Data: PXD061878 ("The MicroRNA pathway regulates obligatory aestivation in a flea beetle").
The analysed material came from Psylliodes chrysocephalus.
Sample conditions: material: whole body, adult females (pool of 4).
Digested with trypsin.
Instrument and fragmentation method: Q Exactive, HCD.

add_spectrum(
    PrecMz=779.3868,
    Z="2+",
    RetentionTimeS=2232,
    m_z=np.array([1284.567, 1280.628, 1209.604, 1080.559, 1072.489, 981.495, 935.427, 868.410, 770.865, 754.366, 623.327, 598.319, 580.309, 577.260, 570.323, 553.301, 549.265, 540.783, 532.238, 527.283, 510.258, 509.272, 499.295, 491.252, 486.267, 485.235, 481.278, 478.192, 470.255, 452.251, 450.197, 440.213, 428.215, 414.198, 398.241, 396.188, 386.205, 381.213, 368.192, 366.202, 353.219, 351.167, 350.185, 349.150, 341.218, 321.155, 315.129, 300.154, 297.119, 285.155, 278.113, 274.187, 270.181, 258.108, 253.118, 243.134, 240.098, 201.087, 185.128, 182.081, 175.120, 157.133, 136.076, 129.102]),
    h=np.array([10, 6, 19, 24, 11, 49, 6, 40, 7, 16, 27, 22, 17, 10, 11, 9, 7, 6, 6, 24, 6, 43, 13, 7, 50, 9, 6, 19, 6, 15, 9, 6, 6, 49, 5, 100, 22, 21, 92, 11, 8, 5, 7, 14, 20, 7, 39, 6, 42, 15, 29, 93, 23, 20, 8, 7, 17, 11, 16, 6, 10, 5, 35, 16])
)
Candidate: GGYAEVLNMHPDVR
Conf.: high
Mods: none
Formula: C67H104N20O21S
Backbone bonds with an ion: 10 of 13
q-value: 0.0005
Protein: alanine transaminase (PSYICH_LOCUS15622, A0A9P0GGT7)
Protein positions: 353-366
Taxon: Psylliodes chrysocephalus
Observed mass: 1556.759 Da
Residues the ladder does not order: G1-Y3, P11-D12
Identified fragments:
m/z 274.19: y2
m/z 486.27: y4
m/z 981.50: y8
m/z 868.41: y7
m/z 136.08: immonium Y
m/z 278.11: b3
m/z 623.33: y5
m/z 1080.56: y9
m/z 1209.60: y10
m/z 478.19: b5
m/z 754.37: y6
m/z 349.15: b4
m/z 1072.49: b10
m/z 175.12: y1
m/z 1284.57: b12
m/z 577.26: b6
m/z 450.20: a5
m/z 770.87: prec-17^2
m/z 321.16: a4
m/z 491.25: y8^2
m/z 549.27: a6
m/z 300.15: internal AEV
m/z 540.78: y9^2
m/z 935.43: b9
m/z 1280.63: y11